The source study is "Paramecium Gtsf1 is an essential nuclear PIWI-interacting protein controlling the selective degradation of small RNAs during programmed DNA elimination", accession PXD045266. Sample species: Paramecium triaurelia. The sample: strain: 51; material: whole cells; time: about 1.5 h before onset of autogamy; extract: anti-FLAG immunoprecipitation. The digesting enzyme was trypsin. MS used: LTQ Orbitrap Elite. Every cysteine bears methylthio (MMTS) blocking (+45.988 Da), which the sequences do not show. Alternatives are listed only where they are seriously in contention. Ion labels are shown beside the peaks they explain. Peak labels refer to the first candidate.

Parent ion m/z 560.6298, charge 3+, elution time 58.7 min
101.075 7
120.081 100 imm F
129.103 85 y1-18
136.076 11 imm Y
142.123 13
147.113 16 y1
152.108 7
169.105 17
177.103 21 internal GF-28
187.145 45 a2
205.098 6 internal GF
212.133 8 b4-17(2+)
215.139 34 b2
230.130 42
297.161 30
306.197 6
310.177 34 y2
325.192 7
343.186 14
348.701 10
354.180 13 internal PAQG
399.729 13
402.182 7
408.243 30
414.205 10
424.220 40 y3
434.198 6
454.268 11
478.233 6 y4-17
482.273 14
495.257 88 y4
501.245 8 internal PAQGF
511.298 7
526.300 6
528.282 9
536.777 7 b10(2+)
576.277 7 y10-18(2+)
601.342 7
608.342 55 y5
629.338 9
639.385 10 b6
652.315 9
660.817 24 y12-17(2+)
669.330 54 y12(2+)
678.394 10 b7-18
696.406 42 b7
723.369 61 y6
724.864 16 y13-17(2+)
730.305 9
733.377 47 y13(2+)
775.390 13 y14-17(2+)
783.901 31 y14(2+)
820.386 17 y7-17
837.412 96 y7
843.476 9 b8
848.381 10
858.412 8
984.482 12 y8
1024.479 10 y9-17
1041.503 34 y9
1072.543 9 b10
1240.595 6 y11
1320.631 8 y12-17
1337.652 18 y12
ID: LTKPAQGFNDLANYK
Estimated probability: 0.99
PTMs: none; Elemental formula: C76H118N20O23; Monoisotopic mass: 1678.8679 Da; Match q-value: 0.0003; Source protein: Uncharacterized protein (POCTA_138.1.T0090058, A0A8S1SCR8); Protein positions: 3046-3060